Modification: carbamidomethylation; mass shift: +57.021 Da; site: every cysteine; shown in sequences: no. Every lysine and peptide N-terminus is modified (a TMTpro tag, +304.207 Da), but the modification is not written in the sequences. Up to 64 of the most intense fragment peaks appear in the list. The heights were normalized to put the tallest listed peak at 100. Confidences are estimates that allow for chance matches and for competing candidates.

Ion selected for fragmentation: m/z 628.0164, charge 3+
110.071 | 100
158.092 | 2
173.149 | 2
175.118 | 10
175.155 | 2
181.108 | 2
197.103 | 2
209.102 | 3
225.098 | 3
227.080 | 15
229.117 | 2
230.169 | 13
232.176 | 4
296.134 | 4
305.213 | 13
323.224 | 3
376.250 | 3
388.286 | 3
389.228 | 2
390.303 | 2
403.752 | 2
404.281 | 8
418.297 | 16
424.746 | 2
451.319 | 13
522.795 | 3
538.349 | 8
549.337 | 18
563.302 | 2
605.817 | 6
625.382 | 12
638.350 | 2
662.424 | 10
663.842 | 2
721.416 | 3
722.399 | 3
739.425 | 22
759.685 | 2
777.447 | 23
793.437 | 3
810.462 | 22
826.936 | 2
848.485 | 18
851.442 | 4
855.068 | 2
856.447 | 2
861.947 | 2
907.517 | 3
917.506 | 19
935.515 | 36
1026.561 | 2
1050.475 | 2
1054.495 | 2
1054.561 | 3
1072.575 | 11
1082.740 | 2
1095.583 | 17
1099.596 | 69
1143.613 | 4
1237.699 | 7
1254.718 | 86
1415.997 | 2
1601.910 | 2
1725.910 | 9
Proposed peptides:
#1 LMIDASHANSSK, 0.99
Calculated mass: 1881.0275 Da; Mass error: -0.1 ppm; Intensity explained: 57%; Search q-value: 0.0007; Observed mass: 1881.027 Da; Order not shown by the fragments: none
Fragment matches:
110.07 → imm(H)
181.11 → internal HA-28
197.10 → internal SH-28
209.10 → internal HA
225.10 → internal SH
229.12 → internal ID
296.13 → internal ASH
305.21 → tag ion
390.30 → a1
418.30 → b1
451.32 → y1
538.35 → y2
549.34 → b2
563.30 → b8-18^2+
625.38 → y3
662.42 → b3
663.84 → b10-18^2+
721.42 → y4-18
722.40 → y4-17
739.43 → y4
777.45 → b4
793.44 → y5-17
810.46 → y5
848.49 → b5
907.52 → a6
917.51 → b6-18
935.52 → b6
1054.56 → b7-18
1072.58 → b7
1143.61 → b8

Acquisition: The proteins underwent trypsin digestion. Instrument = Orbitrap Exploris 480. Fragments with a clear isotope pattern were recalculated as singly charged ions.